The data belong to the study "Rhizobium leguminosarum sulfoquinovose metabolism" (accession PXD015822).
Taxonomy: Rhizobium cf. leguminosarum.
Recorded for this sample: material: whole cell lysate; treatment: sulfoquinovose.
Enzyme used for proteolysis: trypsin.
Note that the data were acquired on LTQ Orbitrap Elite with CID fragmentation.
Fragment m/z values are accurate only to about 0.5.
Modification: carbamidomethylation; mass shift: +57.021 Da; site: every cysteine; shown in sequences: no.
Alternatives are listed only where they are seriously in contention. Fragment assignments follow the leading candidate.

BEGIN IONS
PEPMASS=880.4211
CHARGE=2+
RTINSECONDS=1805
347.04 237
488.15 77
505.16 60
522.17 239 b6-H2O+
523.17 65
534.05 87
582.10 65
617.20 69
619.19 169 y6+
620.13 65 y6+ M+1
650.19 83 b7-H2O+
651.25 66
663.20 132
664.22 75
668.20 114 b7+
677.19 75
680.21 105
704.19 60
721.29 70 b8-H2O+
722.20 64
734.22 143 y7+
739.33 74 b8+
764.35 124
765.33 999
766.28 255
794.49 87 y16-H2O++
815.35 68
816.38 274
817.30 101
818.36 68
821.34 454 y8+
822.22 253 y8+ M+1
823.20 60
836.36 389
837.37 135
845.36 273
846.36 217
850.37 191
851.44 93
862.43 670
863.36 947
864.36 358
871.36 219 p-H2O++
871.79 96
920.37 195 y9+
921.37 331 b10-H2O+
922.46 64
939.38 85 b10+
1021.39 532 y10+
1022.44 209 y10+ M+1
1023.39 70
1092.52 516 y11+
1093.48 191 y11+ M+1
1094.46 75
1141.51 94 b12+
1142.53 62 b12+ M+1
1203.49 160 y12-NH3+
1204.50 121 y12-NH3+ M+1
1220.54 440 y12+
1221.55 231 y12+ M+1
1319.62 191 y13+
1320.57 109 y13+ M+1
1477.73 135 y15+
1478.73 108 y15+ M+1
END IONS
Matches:
- GPQGTVQATVSDAQESGK [99%]
Modifications: none | Calculated monoisotopic mass: 1758.8384 Da | Error: -6.1 ppm | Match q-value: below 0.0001 | Neutral mass: 1758.828 Da | Stretches of unproven order: G1-Q3, G4-T5, A13-K18